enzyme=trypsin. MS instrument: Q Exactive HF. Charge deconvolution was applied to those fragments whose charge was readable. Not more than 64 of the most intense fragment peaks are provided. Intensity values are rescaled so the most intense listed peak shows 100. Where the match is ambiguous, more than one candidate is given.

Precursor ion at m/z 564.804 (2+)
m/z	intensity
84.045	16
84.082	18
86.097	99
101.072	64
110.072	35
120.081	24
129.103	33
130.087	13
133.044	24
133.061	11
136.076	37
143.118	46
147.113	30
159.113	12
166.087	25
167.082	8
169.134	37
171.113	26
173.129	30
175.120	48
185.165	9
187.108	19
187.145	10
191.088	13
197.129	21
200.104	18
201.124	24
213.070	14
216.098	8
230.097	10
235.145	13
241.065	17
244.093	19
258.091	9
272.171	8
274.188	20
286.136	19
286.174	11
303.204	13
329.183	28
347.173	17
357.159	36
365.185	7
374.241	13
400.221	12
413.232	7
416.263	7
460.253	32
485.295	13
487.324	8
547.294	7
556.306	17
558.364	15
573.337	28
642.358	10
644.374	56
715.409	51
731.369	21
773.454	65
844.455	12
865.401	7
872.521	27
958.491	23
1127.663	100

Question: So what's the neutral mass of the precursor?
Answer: From (m/z − 1.00728) × 2 we get 1127.593 Da.

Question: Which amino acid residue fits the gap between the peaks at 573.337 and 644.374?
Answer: Observed difference: 71.037. Matching residue: alanine (A). Residue mass: 71.037.

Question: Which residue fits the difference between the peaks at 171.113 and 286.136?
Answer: The gap is 115.023, which matches aspartate (D), residue mass 115.027.

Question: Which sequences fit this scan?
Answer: GLDQAALGEVR
Probability correct: 0.99
Other candidates: none

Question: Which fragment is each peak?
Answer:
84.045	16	Imm-E-H2O
84.082	18	?
86.097	99	Imm-L/I
101.072	64	Imm-Q
110.072	35	?
120.081	24	?
129.103	33	?
130.087	13	?
133.044	24	?
133.061	11	?
136.076	37	?
143.118	46	a2
147.113	30	?
159.113	12	?
166.087	25	?
167.082	8	?
169.134	37	?
171.113	26	b2
173.129	30	?
175.120	48	y1
185.165	9	?
187.108	19	?
187.145	10	?
191.088	13	?
197.129	21	?
200.104	18	?
201.124	24	?
213.070	14	?
216.098	8	?
230.097	10	?
235.145	13	?
241.065	17	?
244.093	19	?
258.091	9	?
272.171	8	?
274.188	20	y2
286.136	19	b3
286.174	11	?
303.204	13	?
329.183	28	?
347.173	17	?
357.159	36	?
365.185	7	?
374.241	13	?
400.221	12	?
413.232	7	y8-H2O(2+)
416.263	7	?
460.253	32	y4
485.295	13	?
487.324	8	?
547.294	7	?
556.306	17	y5-NH3
558.364	15	?
573.337	28	y5
642.358	10	?
644.374	56	y6
715.409	51	y7
731.369	21	?
773.454	65	?
844.455	12	?
865.401	7	?
872.521	27	?
958.491	23	y9
1127.663	100	?

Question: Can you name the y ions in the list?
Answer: y1, y2, y4, y5, y6, y7 and y9.

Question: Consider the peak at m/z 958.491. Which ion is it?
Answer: The peak at m/z 958.491 belongs to y9, i.e. the last 9 residues (DQAALGEVR), charge 1+.

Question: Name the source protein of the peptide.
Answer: Uncharacterized protein (SRIMR7_25230, A0ABY3Z5N5), residues 92 to 102.

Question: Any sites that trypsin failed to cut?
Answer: Zero.